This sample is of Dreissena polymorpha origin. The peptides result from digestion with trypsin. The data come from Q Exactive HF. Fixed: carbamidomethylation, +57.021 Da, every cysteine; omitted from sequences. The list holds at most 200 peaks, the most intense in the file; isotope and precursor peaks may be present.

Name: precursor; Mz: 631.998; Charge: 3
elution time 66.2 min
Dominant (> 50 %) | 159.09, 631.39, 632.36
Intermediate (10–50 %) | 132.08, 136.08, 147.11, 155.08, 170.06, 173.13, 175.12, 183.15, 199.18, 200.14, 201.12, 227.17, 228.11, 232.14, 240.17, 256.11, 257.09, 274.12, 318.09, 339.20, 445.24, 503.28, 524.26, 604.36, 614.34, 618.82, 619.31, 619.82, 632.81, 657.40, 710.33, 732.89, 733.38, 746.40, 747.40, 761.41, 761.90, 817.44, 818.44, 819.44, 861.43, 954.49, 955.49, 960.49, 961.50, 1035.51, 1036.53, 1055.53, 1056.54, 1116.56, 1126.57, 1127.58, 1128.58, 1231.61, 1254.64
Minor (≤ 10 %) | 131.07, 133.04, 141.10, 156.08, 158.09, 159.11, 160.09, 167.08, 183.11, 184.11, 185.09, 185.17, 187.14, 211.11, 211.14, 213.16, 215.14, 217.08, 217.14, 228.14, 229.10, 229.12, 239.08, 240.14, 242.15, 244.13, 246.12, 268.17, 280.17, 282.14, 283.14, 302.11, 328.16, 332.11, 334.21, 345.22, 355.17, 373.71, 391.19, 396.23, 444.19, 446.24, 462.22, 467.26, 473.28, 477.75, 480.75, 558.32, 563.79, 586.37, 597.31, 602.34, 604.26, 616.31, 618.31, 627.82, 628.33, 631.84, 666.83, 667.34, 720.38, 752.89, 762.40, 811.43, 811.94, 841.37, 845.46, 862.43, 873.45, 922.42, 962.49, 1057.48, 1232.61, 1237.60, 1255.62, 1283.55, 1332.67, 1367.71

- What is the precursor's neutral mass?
  (m/z − 1.00728) × 3 = 1892.972 Da.

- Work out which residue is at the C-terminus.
  That is arginine (R).

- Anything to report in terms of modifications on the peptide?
  Negative.

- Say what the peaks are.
  y1 +R = 175.12 | y2 +G = 232.14 | y3 +I = 345.22 | y4 +Q = 473.28 | y5 +L = 586.37 | y6 +A = 657.40 | y7 +C = 817.44 | y8 +H = 954.49 | y8²⁺ = 477.75 | y9 +T = 1055.53 | y10 +A = 1126.57 | y10²⁺ = 563.79 | y11 +Q = 1254.64 | y11²⁺ = 627.82 | y12 +I = 1367.71 | y13²⁺ +P = 732.89 | y14²⁺ +G = 761.41 | b2 +WS = 274.12 | b11 = 1237.60 | y1-NH3 = 158.09 | y11-H2O²⁺ = 618.82 | y11-NH3²⁺ = 619.31 | y14-NH3²⁺ = 752.89 | b2-H2O = 256.11 | b3-H2O = 355.17 | a2 = 246.12 | int(SVG) = 244.13 | int(GPI) = 268.17 | int(PIQ) = 339.20 | int(GPIQ) = 396.23 | imm C(cam) = 133.04 | imm W = 159.09 | imm W 13C = 160.09 | y11-NH3²⁺ 13C = 619.82 | y14²⁺ 13C = 761.90 | y14²⁺ 13C2 = 762.40 | y7 13C = 818.44 | y7 13C2 = 819.44 | y8 13C = 955.49 | y9 13C = 1056.54 | y10 13C = 1127.58 | y10 13C2 = 1128.58

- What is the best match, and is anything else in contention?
  WSVGPIQATHCALQIGR - high, 99%

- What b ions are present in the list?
  b2 and b11.